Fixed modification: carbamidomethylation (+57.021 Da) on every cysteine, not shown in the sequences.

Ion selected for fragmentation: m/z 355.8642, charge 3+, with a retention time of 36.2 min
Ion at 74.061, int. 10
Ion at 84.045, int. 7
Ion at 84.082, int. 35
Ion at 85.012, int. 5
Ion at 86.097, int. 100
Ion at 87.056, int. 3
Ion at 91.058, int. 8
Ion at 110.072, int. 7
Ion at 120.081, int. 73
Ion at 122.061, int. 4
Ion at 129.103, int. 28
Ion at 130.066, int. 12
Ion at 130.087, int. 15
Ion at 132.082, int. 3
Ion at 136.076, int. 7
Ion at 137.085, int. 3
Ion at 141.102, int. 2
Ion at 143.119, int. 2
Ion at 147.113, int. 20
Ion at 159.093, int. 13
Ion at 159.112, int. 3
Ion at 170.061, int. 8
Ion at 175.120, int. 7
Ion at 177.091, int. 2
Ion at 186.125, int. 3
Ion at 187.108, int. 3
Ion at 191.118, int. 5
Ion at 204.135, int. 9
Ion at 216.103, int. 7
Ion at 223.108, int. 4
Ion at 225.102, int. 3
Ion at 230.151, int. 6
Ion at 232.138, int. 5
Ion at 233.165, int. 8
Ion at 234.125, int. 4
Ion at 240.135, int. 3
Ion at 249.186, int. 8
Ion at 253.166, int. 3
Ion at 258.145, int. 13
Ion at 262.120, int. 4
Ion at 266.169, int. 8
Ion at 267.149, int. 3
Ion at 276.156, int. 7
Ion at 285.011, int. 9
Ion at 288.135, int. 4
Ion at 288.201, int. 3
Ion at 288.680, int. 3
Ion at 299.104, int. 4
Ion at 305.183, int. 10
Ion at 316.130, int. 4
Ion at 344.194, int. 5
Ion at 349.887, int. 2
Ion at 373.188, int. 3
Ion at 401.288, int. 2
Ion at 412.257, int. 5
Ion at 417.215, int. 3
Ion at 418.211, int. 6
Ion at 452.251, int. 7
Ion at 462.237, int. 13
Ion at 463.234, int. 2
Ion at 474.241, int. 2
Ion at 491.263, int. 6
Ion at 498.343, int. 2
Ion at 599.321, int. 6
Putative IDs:
1) TKNFLWEK	99%
PTMs: none; Theoretical neutral mass: 1064.5655 Da; Bond coverage: 6 of 7; Precursor neutral mass: 1064.571 Da
What each peak is: 86.097 [L/I immonium]; 120.081 [F immonium]; 84.082 [K-NH3 immonium]; 129.103 [y1-H2O]; 147.113 [y1]; 130.087 [y1-NH3]; 159.093 [W immonium]; 462.237 [y3]; 258.145 [y2-H2O]; 74.061 [y1++]; 84.045 [E-H2O immonium]; 276.156 [y2]; 230.151 [b2]; 491.263 [b4]; 344.194 [b3]; 223.108 [y3-NH3++]; 316.130 [int(WE)]; 234.125 [int(NF-CO)]; 288.135 [int(WE-CO)]; 262.120 [int(NF)]; 87.056 [N immonium]; 474.241 [b4-NH3]

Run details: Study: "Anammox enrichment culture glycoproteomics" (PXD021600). Species in the dataset: Candidatus Kuenenia stuttgartensis and Candidatus Brocadia sapporoensis. For digestion, trypsin was used. Instrument: Q Exactive (fragmentation by HCD).